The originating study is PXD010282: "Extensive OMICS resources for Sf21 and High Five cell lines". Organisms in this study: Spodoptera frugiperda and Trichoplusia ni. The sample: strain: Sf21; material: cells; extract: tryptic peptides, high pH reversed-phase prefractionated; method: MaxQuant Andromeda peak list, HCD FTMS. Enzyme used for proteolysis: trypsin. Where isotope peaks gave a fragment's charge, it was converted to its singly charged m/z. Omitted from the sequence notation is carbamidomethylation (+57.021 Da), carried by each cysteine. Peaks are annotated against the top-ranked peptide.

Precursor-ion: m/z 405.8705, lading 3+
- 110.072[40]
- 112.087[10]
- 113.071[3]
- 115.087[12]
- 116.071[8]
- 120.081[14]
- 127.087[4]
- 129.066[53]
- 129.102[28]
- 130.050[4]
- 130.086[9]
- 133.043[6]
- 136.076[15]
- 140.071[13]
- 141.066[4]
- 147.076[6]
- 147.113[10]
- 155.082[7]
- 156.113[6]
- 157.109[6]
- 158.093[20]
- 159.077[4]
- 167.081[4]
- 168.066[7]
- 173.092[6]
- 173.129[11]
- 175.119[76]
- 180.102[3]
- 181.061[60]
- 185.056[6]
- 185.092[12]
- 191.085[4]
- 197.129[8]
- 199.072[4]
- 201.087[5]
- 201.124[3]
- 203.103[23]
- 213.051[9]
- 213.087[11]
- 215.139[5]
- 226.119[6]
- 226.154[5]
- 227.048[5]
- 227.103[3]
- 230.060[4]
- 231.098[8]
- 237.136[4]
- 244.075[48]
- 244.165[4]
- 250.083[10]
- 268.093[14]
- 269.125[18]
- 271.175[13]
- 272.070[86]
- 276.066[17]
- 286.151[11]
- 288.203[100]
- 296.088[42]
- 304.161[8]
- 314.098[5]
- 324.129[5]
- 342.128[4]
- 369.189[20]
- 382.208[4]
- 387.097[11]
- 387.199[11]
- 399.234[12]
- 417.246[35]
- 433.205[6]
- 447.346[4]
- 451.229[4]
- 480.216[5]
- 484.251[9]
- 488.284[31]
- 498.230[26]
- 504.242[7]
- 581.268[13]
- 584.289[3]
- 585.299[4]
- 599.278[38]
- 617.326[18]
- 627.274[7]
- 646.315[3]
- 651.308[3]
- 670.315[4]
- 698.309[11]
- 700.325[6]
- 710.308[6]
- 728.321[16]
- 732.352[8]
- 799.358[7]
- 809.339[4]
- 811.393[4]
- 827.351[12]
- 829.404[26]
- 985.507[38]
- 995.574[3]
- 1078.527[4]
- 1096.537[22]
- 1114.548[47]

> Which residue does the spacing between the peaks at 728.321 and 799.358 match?
A residue mass of 71.037, that of alanine (A), matches the observed gap of 71.037.

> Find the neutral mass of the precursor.
1214.590 Da, calculated as (m/z − 1.00728) × 3.

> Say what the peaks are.
y1 175.12, y2 288.20, y3 417.25, y4 488.28, y5 617.33, y6 732.35, y7 829.40, y8 985.51, y9 1114.55, b2 231.10, b3 387.20, b4 484.25, b5 599.28, b6 728.32, b7 799.36, y1-H2O 157.11, y1-NH3 158.09, y2-NH3 271.18, y3-H2O 399.23, y7-H2O 811.39, y9-H2O 1096.54, b2-H2O 213.09, b3-H2O 369.19, b5-H2O 581.27, b6-H2O 710.31, a2 203.10, a6 700.33, int. EA-CO 173.09, int. EA 201.09, int. ER 286.15, int. PDE 342.13, int. ERPD 498.23, R-NH3 immonium 112.09

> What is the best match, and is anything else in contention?
1) TERPDEAEIR (high)

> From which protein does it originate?
SFRICE_019123 (LOC118273956, A0A2H1WQ65, Spodoptera frugiperda), residues 16 to 25 (other genes whose proteins hold it: 1).

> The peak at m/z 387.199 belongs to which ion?
The ion b3 accounts for m/z 387.199: the first 3 residues (TER), charge 1+.

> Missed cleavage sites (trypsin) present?
No.

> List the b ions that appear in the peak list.
b2, b3, b4, b5, b6 and b7.